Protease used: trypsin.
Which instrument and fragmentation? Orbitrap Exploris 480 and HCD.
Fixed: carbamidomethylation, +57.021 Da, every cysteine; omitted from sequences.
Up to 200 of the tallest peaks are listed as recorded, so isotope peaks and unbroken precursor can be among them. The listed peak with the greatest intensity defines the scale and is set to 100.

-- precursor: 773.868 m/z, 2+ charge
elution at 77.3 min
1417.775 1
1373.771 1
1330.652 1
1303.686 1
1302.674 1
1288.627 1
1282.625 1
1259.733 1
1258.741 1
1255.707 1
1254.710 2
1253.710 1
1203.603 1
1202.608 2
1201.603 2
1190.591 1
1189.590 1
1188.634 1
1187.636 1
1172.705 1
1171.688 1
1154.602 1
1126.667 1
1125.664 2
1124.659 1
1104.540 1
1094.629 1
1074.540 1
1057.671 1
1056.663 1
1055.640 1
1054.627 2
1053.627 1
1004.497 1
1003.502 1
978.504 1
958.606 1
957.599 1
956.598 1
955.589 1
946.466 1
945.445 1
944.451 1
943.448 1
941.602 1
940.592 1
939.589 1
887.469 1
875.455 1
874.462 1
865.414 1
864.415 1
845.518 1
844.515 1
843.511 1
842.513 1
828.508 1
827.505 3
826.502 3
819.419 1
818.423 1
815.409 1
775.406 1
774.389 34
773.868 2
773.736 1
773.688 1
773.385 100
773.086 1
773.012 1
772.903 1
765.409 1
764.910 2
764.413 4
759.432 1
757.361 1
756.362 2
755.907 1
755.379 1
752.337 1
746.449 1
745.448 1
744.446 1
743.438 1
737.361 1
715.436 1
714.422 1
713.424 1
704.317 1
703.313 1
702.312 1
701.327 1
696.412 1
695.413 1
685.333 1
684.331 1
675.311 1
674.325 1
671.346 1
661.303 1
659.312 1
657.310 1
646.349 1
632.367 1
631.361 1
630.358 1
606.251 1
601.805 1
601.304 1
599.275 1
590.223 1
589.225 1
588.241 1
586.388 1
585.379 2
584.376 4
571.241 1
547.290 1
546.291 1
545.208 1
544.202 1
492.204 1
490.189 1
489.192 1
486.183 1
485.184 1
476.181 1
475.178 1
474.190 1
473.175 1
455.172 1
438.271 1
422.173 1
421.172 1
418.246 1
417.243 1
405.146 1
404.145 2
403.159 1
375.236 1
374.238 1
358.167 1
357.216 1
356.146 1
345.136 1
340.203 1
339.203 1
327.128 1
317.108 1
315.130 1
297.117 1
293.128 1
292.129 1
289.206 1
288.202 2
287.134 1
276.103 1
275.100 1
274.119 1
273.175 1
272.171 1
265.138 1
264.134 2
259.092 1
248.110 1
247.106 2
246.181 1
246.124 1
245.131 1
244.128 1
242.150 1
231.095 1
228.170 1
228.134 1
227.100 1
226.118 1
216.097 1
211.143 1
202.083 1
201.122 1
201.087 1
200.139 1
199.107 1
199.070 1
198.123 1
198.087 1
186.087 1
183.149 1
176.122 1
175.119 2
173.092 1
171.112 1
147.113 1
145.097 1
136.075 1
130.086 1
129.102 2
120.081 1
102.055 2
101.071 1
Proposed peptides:
* EEVDAEDIADVVSR (90%)
Modifications: none
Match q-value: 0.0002
Marked peaks: 175.119: y(1), 646.349: y(6), 759.432: y(7), 874.462: y(8), 1003.502: y(9), 1074.540: y(10), 1288.627: y(12), 259.092: b(2), 455.172: b(4)-H2O, 102.055: a(1), 231.095: a(2), 773.868: precursor++, 176.122: y(1) 13C, 1004.497: y(9) 13C